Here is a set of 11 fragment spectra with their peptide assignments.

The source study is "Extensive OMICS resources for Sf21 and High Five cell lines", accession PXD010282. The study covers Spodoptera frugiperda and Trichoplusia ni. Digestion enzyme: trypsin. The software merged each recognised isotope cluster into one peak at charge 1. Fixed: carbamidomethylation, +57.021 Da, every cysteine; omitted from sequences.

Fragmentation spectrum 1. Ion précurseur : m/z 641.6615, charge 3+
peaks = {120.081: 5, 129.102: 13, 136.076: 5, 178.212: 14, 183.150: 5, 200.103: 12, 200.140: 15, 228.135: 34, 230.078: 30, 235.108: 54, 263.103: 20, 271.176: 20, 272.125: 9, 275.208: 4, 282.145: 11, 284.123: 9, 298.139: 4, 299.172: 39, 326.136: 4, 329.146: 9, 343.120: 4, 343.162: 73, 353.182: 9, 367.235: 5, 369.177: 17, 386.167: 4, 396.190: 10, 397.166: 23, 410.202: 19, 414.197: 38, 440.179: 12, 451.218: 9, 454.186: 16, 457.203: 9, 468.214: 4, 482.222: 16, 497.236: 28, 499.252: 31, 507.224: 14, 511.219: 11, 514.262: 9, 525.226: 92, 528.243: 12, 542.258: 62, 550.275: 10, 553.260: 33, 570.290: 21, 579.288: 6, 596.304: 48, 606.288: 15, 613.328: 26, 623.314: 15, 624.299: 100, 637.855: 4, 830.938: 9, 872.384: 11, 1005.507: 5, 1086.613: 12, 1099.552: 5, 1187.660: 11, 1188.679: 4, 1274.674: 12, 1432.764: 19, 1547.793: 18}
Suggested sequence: DFIDSASTDDQLQVLKK
Reliability: highly likely
Peak annotations: 120.081: F immonium; 129.102: y1-H2O; 235.108: a2; 263.103: b2; 275.208: y2; 637.855: y11++; 830.938: y15++; 1086.613: y9; 1187.660: y10; 1432.764: y13; 1547.793: y14

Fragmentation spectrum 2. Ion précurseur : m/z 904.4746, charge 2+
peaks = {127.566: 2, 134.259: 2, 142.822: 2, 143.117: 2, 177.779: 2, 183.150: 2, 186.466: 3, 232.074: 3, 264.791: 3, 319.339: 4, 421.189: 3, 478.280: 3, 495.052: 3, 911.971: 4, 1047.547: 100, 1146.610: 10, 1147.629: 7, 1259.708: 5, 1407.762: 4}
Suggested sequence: GIACFLVPIETEGVFR
Reliability: highly likely
Peak annotations: 143.117: a2; 232.074: int(AC); 421.189: int(CFL); 478.280: y4; 1047.547: y9; 1146.610: y10; 1259.708: y11

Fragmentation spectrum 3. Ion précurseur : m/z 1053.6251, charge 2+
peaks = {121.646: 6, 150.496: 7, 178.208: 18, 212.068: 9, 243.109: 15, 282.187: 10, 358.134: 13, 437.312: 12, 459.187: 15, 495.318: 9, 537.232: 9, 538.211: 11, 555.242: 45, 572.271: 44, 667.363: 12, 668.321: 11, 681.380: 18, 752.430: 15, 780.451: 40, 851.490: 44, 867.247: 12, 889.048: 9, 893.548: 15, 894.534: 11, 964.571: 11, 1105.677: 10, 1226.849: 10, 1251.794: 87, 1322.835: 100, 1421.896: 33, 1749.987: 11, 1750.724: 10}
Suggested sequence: ITDNQLVAPLIIEDVILVK
Reliability: highly likely
Peak annotations: 243.109: int(NQ); 358.134: int(DNQ); 437.312: int(PLII); 459.187: int(TDNQ); 555.242: b5-NH3; 572.271: b5; 668.321: b6-NH3; 681.380: int(PLIIED); 889.048: y16++; 1251.794: y11; 1322.835: y12; 1421.896: y13

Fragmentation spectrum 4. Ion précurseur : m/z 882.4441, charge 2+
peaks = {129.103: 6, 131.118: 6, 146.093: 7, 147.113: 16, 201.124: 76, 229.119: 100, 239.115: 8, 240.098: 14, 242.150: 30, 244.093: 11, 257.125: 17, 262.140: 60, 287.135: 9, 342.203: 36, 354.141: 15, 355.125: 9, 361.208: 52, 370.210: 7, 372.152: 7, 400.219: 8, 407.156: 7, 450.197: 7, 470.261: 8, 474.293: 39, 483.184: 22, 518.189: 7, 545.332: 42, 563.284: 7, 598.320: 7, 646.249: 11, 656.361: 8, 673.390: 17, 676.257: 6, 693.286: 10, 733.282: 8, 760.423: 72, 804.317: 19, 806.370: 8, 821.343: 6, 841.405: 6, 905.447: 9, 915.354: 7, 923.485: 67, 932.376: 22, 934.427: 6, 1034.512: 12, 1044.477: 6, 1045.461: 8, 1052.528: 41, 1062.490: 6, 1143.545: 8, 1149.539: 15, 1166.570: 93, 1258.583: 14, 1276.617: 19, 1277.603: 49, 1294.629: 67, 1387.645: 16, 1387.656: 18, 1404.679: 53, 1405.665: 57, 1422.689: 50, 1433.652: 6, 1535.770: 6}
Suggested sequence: DLIQQNEYSQALVDK
Reliability: almost certain
Peak annotations: 129.103: y1-H2O; 147.113: y1; 201.124: a2; 229.119: b2; 242.150: int(IQ); 244.093: int(NE); 257.125: int(QQ); 262.140: y2; 287.135: int(SQA); 342.203: b3; 354.141: int(QNE-H2O); 361.208: y3; 370.210: int(IQQ); 372.152: int(QNE); 400.219: int(SQAL); 407.156: int(NEY); 450.197: int(YSQA); 470.261: b4; 474.293: y4; 545.332: y5; 598.320: b5; 656.361: y6-NH3; 673.390: y6; 760.423: y7; 841.405: b7; 923.485: y8; 1034.512: y9-H2O; 1052.528: y9; 1149.539: y10-NH3; 1166.570: y10; 1276.617: y11-H2O; 1277.603: y11-NH3; 1294.629: y11; 1404.679: y12-H2O; 1405.665: y12-NH3; 1422.689: y12; 1535.770: y13

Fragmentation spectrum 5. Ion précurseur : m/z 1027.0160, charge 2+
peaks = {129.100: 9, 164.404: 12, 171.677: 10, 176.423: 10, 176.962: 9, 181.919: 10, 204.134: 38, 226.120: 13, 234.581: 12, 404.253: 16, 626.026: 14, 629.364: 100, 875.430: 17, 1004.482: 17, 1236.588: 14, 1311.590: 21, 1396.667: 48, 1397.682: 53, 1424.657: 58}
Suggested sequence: RFDDELVEYSGLPGASLGK
Reliability: highly likely
Peak annotations: 204.134: y2; 226.120: int(PGA); 404.253: y4; 629.364: y7; 875.430: b7; 1004.482: b8; 1311.590: b11

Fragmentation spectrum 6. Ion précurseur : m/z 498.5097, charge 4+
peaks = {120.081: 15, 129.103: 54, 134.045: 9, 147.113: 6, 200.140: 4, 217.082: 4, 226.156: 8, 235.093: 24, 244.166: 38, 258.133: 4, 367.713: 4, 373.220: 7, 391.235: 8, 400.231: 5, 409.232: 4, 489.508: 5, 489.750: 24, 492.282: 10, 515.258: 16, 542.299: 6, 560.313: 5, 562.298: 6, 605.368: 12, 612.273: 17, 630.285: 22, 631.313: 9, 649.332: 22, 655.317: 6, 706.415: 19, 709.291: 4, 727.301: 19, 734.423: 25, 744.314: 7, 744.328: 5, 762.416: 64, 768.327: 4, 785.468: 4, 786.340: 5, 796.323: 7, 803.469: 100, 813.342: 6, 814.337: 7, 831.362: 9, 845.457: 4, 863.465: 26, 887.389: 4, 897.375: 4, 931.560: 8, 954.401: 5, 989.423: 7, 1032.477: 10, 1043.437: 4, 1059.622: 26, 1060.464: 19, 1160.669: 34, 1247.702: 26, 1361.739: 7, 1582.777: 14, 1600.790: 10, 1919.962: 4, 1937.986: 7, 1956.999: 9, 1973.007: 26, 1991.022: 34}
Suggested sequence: RKDDDNSTGAKPTLTFPK
Reliability: almost certain
Peak annotations: 120.081: F immonium; 129.103: y1-H2O; 147.113: y1; 200.140: int(AK); 226.156: y2-H2O; 244.166: y2; 258.133: b4++; 391.235: y3; 400.231: b3; 492.282: y4; 515.258: b4; 560.313: int(PTLTF); 605.368: y5; 612.273: b5-H2O; 630.285: b5; 706.415: y6; 727.301: b6-NH3; 744.328: b6; 803.469: y7; 813.342: b7-H2O; 814.337: b7-NH3; 831.362: b7; 931.560: y8; 989.423: b9; 1032.477: a10; 1043.437: b10-NH3; 1059.622: y10; 1060.464: b10; 1160.669: y11; 1247.702: y12; 1361.739: y13; 1582.777: b15-H2O; 1600.790: b15; 1991.022: parent

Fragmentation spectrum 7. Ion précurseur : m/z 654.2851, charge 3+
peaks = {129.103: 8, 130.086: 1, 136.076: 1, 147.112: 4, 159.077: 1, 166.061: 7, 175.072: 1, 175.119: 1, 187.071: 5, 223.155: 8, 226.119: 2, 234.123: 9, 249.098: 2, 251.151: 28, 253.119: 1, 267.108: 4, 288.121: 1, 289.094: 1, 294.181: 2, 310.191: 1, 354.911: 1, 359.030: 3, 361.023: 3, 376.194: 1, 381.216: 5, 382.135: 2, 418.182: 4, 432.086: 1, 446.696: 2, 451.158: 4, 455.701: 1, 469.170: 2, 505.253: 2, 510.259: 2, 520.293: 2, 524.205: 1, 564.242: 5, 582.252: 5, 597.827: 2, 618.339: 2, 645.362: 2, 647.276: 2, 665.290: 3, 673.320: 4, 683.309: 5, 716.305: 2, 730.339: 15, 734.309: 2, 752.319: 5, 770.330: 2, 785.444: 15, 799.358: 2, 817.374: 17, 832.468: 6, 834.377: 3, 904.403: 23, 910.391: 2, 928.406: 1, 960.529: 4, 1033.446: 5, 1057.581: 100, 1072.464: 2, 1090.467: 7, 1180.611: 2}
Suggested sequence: EHDSLTSTGESSGYESFK
Reliability: almost certain
Peak annotations: 129.103: y1-H2O; 130.086: y1-NH3; 136.076: Y immonium; 147.112: y1; 249.098: b2-H2O; 267.108: b2; 288.121: int(TGE); 294.181: y2; 381.216: y3; 382.135: b3; 451.158: b4-H2O; 455.701: b9-H2O++; 469.170: b4; 510.259: y4; 564.242: b5-H2O; 582.252: b5; 665.290: b6-H2O; 673.320: y5; 730.339: y6; 752.319: b7-H2O; 770.330: b7; 799.358: y7-H2O; 817.374: y7; 904.403: y8; 910.391: b9-H2O; 928.406: b9; 1033.446: y9; 1072.464: y10-H2O; 1090.467: y10

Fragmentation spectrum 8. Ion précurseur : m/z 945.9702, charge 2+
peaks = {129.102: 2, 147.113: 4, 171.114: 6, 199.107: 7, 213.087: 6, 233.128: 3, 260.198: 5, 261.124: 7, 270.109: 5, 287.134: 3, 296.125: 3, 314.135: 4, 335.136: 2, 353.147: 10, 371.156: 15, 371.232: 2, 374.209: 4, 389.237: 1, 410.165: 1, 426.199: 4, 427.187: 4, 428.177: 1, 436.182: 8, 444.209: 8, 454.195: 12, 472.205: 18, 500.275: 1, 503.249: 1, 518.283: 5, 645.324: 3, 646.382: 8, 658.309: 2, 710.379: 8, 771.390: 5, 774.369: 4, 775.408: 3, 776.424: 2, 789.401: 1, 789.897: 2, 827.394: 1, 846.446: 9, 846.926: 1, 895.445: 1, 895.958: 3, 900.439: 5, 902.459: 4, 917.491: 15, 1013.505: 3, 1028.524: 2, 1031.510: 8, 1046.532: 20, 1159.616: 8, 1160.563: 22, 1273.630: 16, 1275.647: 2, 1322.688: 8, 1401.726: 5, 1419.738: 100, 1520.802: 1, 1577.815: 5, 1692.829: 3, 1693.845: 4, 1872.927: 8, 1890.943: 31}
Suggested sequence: TPDGTPYLEAAEKEEIK
Reliability: almost certain
Peak annotations: 129.102: y1-H2O; 147.113: y1; 171.114: a2; 199.107: b2; 213.087: int(PD); 233.128: int(PY-CO); 260.198: y2; 261.124: int(PY); 270.109: int(PDG); 296.125: b3-H2O; 314.135: b3; 353.147: b4-H2O; 371.156: b4; 371.232: y3-H2O; 374.209: int(PYL); 389.237: y3; 444.209: a5; 454.195: b5-H2O; 472.205: b5; 500.275: y4-H2O; 503.249: int(PYLE); 518.283: y4; 645.324: int(PYLEAA); 646.382: y5; 710.379: y12++; 775.408: y6; 789.401: y14++; 789.897: y14++ M+1; 827.394: b8-H2O; 846.446: y7; 846.926: y15++; 895.445: y16++; 917.491: y8; 1028.524: y9-H2O; 1046.532: y9; 1159.616: y10; 1322.688: y11; 1401.726: y12-H2O; 1419.738: y12; 1520.802: y13; 1577.815: y14; 1692.829: y15; 1693.845: y15 M+1; 1890.943: parent

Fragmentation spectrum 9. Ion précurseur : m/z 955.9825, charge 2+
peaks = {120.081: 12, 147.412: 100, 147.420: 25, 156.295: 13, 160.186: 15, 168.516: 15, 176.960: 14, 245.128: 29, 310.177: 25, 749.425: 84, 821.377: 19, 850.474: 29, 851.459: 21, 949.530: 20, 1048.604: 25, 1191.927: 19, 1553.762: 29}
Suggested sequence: LPFTDCEVVTPTGALYK
Reliability: highly likely
Peak annotations: 120.081: F immonium; 245.128: int(PF); 310.177: y2; 749.425: y7; 850.474: y8; 949.530: y9; 1048.604: y10; 1553.762: y14

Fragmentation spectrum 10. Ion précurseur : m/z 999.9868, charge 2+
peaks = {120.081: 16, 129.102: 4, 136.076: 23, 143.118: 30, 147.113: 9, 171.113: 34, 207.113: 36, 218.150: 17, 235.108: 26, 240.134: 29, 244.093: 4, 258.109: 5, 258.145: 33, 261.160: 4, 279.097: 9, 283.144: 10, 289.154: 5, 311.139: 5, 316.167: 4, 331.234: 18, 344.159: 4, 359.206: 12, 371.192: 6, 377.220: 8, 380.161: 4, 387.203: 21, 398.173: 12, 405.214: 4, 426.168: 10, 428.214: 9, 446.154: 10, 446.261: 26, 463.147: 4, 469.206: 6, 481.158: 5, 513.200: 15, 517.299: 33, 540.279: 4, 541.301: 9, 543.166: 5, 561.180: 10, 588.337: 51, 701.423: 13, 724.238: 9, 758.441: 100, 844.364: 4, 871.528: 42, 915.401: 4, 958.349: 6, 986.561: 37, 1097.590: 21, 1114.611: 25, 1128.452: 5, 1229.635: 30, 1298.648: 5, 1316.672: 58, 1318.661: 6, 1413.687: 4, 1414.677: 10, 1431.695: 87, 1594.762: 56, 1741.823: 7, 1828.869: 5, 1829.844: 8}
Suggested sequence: AVSFYDSDQDIGLAADLAK
Reliability: almost certain
Peak annotations: 120.081: F immonium; 129.102: y1-H2O; 136.076: Y immonium; 143.118: a2; 147.113: y1; 171.113: b2; 207.113: int(SF-CO); 218.150: y2; 235.108: int(SF); 240.134: b3-H2O; 244.093: int(DQ); 258.109: int(AAD); 258.145: b3; 279.097: int(YD); 283.144: int(FY-CO); 311.139: int(FY); 331.234: y3; 371.192: int(LAAD); 377.220: a4; 380.161: int(SFY-H2O); 387.203: b4-H2O; 398.173: int(SFY); 405.214: b4; 426.168: int(FYD); 446.154: int(DSDQ); 446.261: y4; 481.158: int(YDSD); 513.200: int(SFYD); 517.299: y5; 588.337: y6; 701.423: y7; 758.441: y8; 871.528: y9; 986.561: y10; 1097.590: y11-NH3; 1114.611: y11; 1128.452: b10; 1229.635: y12; 1316.672: y13; 1413.687: y14-H2O; 1414.677: y14-NH3; 1431.695: y14; 1594.762: y15; 1741.823: y16; 1828.869: y17

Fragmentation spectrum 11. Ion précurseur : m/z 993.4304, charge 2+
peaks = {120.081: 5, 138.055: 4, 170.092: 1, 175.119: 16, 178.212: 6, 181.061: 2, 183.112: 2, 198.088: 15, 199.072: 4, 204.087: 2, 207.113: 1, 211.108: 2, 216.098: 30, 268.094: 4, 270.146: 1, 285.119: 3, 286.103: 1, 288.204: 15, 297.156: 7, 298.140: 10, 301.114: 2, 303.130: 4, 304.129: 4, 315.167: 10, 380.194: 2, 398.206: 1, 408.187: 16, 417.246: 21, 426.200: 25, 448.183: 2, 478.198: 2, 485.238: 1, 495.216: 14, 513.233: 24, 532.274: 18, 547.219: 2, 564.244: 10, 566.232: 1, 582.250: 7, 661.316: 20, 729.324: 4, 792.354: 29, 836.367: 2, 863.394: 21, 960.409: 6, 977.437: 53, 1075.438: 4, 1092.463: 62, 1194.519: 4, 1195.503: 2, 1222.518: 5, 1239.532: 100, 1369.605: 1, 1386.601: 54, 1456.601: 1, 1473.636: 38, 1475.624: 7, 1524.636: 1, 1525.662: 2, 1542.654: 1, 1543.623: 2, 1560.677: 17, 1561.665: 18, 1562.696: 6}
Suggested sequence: (pyro)-QVSQSSFFDNAMEDELR
Reliability: almost certain
Peak annotations: 120.081: F immonium; 175.119: y1; 183.112: a2; 198.088: int(SQ-H2O); 211.108: b2; 216.098: int(SQ); 270.146: a3; 285.119: int(SQS-H2O); 288.204: y2; 297.156: int(VSQ-H2O); 298.140: b3; 301.114: int(DNA); 303.130: int(SQS); 315.167: int(VSQ); 398.206: a4; 408.187: b4-H2O; 417.246: y3; 426.200: b4; 448.183: int(FDNA); 485.238: a5; 495.216: b5-H2O; 513.233: b5; 532.274: y4; 582.250: b6-H2O; 661.316: y5; 729.324: b7-H2O; 792.354: y6; 863.394: y7; 960.409: y8-NH3; 977.437: y8; 1075.438: y9-NH3; 1092.463: y9; 1194.519: b11; 1222.518: y10-NH3; 1239.532: y10; 1386.601: y11; 1456.601: y12-NH3; 1473.636: y12; 1542.654: y13-H2O; 1560.677: y13